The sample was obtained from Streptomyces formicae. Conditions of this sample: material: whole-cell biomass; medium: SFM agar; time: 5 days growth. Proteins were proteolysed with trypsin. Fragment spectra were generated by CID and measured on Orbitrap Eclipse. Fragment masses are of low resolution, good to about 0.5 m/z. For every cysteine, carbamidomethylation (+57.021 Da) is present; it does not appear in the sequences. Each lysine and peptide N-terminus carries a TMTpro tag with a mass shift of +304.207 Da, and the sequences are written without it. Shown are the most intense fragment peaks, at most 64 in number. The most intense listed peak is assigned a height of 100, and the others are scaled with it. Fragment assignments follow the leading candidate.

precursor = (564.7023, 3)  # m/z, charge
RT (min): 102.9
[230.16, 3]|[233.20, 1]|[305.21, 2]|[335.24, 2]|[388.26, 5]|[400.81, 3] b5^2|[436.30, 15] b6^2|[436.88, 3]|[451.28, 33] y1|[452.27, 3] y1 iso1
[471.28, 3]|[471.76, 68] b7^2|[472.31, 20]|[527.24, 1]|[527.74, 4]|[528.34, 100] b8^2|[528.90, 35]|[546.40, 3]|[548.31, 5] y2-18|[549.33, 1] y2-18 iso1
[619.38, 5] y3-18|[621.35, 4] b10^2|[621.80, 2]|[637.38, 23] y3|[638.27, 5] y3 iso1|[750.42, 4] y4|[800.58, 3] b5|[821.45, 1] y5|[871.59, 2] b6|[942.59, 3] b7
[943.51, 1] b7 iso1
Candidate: GLLLVAALADK [0.99]
Formula: C66[13C]14H140N14[15N]4O20 | Calculated monoisotopic mass: 1691.0842 Da | Matched intensity: 77% | Bond coverage: 5 of 10 | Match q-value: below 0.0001 | Source protein: Serine phosphatase RsbU, regulator of sigma subunit (KY5_6159, A0A291QI28) | Position in protein: 86-96 | Species: Streptomyces formicae